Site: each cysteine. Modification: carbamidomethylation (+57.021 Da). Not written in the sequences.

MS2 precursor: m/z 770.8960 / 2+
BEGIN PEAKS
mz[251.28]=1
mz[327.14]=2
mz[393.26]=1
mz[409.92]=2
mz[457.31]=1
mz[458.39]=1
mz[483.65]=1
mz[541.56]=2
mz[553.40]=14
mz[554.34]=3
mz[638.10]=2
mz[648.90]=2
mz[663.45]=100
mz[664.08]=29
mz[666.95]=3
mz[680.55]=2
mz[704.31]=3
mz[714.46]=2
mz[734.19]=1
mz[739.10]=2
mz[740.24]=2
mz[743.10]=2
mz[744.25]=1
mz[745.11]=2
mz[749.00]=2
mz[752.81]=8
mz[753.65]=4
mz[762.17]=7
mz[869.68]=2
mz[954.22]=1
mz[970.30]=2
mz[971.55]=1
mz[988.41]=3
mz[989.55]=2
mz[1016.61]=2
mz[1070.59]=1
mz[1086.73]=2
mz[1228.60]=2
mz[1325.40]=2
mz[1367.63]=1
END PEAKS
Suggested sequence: NTPPDFTTNPPALR 99%
Modified residues: none; Formula: C68H105N19O22; Precursor mass error: +6.0 ppm; Share of listed intensity explained: 56%; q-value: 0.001; Species: Serendipita vermifera; Measured neutral mass: 1539.777 Da; Order taken from the database: N1-T2, P4-D5, F6-N9, P10-R14
Peaks accounted for:
BEGIN PEAKS
mz[251.28]=1 ?
mz[327.14]=2 ?
mz[393.26]=1 ?
mz[409.92]=2 ?
mz[457.31]=1 ?
mz[458.39]=1 ?
mz[483.65]=1 ?
mz[541.56]=2 ?
mz[553.40]=14 y5+
mz[554.34]=3 y5+ isotope
mz[638.10]=2 ?
mz[648.90]=2 ?
mz[663.45]=100 y12++
mz[664.08]=29 ?
mz[666.95]=3 ?
mz[680.55]=2 ?
mz[704.31]=3 ?
mz[714.46]=2 ?
mz[734.19]=1 ?
mz[739.10]=2 ?
mz[740.24]=2 ?
mz[743.10]=2 ?
mz[744.25]=1 ?
mz[745.11]=2 ?
mz[749.00]=2 ?
mz[752.81]=8 ?
mz[753.65]=4 ?
mz[762.17]=7 ?
mz[869.68]=2 ?
mz[954.22]=1 ?
mz[970.30]=2 ?
mz[971.55]=1 ?
mz[988.41]=3 b9+
mz[989.55]=2 b9+ isotope
mz[1016.61]=2 y9+
mz[1070.59]=1 ?
mz[1086.73]=2 ?
mz[1228.60]=2 y11+
mz[1325.40]=2 ?
mz[1367.63]=1 ?
END PEAKS

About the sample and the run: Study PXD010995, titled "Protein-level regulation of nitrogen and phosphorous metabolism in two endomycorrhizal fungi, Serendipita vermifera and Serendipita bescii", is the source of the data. Sample origin: Serendipita vermifera MAFF 305830. Sample conditions: method: 2D LC-MS/MS, LTQ Orbitrap. Digestion: trypsin. MS2 resolution: low (0.5 m/z tolerance).